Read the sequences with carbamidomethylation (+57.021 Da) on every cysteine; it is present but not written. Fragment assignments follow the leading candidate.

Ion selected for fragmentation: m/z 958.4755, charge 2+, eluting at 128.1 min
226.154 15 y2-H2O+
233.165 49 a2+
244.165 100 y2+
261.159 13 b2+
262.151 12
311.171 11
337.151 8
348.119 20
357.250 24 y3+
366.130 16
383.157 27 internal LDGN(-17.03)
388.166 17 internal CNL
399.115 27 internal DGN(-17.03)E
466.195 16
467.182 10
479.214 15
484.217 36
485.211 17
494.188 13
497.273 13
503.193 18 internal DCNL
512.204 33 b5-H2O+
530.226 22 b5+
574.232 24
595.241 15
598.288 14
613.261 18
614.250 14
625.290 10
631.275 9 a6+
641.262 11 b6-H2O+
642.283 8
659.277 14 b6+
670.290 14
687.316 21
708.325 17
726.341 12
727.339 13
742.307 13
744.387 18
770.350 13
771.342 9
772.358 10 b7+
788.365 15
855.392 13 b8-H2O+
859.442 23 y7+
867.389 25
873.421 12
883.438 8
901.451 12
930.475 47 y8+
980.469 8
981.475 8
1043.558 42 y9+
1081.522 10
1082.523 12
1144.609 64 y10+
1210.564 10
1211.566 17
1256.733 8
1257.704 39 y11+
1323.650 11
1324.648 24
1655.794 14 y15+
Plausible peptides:
1. FLDGN(-17.03)ELTLADCNLLPK	medium, 70%
2. something unlisted	very low, 30%
Neutral mass: 1914.936 Da

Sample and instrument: Sample: Homo sapiens. Recorded for this sample: material: retinal pigment epithelium, organelle-enriched fraction; clinical group: early AMD (Minnesota Grading System stage 2). Protein cleavage by trypsin. Instrument | Orbitrap Fusion Lumos.